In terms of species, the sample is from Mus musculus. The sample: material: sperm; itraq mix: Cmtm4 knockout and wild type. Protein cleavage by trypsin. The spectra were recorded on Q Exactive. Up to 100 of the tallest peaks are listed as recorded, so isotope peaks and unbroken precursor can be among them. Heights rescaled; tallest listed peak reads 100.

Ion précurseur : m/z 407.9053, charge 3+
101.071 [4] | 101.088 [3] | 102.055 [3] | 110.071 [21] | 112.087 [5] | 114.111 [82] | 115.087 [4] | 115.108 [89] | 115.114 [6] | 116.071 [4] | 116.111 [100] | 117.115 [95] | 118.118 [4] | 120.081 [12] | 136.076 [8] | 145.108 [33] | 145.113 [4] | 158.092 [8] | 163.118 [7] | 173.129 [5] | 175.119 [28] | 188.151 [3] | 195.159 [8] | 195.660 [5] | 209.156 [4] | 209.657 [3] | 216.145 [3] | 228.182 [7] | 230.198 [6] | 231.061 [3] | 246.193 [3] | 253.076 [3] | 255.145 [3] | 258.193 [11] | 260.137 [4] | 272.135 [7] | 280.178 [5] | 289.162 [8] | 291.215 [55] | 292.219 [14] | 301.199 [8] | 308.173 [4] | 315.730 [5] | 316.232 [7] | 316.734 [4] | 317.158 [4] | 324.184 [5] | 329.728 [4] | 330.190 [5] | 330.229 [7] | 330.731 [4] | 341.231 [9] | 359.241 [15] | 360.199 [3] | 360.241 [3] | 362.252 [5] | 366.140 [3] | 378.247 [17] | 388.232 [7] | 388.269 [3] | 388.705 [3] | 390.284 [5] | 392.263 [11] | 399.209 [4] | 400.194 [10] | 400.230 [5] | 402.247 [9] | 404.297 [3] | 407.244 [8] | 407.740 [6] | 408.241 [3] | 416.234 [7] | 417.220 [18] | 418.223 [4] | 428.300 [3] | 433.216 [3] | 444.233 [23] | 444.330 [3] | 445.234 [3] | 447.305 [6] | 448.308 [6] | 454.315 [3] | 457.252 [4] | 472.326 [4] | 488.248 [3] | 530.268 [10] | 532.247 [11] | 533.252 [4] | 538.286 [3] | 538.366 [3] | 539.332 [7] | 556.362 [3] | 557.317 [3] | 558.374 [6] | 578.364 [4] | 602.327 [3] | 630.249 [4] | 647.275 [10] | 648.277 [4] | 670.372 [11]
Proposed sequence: [iTRAQ4plex]-ANNLSSLSK[iTRAQ4plex], probability 99%
Molecular formula: C46[13C]6H92N14[15N]2O17; Theoretical neutral mass: 1220.6968 Da; Precursor error: -2.3 ppm; Share of listed intensity explained: 52%; Bond coverage: 7 of 8; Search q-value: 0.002; Taxon: Mus musculus; Precursor neutral mass: 1220.694 Da
Peak identities: 291.215 [y1]; 378.247 [y2]; 578.364 [y4]; 216.145 [b1]; 330.190 [b2]; 444.233 [b3]; 557.317 [b4]; 188.151 [a1]; 416.234 [a3]; 145.108 [whole tag]; 114.111 [reporter]; 115.108 [reporter]; 115.114 [reporter]; 116.111 [reporter]; 117.115 [reporter]; 118.118 [reporter M+1]; 292.219 [y1 M+1]; 445.234 [b3 M+1]